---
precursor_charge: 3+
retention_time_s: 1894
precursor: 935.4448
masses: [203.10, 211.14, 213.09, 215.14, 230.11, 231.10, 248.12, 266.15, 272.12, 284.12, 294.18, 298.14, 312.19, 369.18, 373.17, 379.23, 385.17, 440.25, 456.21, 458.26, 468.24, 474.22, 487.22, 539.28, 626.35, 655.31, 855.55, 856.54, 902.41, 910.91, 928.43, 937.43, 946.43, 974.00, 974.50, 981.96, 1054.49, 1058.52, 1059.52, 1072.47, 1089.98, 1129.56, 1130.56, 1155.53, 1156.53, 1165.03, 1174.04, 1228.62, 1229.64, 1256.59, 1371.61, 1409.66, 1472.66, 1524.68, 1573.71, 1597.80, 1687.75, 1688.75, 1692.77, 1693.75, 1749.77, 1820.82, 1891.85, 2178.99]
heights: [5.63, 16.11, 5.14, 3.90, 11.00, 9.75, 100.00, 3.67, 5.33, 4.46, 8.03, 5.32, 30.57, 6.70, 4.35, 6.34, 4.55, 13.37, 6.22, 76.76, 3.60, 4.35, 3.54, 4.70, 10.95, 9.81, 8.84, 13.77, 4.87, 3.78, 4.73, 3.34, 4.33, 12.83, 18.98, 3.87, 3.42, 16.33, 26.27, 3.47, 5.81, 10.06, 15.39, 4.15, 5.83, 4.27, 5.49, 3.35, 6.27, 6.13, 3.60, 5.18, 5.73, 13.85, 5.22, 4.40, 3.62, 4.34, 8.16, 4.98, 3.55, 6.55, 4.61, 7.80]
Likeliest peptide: TTSTTNTTDTTQRDPAGAAATDPAPITQ
How sure: highly likely
Mods: none; Elemental formula: C113H186N34O49; Precursor mass error: +0.6 ppm; Bonds covered: 11 of 27; Protein match: Transmembrane protein (FRAAL1404, Q0RQW0); Protein positions: 275-302
Peaks accounted for: 203.10 (b2), 211.14 (internal PI), 213.09 (internal DP), 215.14 (internal IT), 230.11 (y2-H2O), 231.10 (y2-NH3), 248.12 (y2), 266.15 (internal PAP), 272.12 (b3-H2O), 284.12 (internal DPA), 294.18 (internal PIT-H2O), 312.19 (internal PIT), 373.17 (b4-H2O), 379.23 (internal PAPI), 385.17 (internal ATDP), 440.25 (y4-H2O), 458.26 (y4), 474.22 (b5-H2O), 626.35 (y6), 902.41 (b18-NH3²⁺), 910.91 (b18²⁺), 937.43 (b19-H2O²⁺), 946.43 (b19²⁺), 981.96 (b20²⁺), 1089.98 (b22²⁺), 1165.03 (b24-H2O²⁺), 1174.04 (b24²⁺), 1409.66 (b13), 1524.68 (b14), 1692.77 (b16), 1749.77 (b17), 1820.82 (b18), 1891.85 (b19), 2178.99 (b22)

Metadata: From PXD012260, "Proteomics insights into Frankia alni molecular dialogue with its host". Sample species: Frankia alni ACN14a. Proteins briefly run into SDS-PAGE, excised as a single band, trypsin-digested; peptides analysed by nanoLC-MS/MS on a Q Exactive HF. Recorded for this sample: strain: ACN14a. Cleaved with trypsin.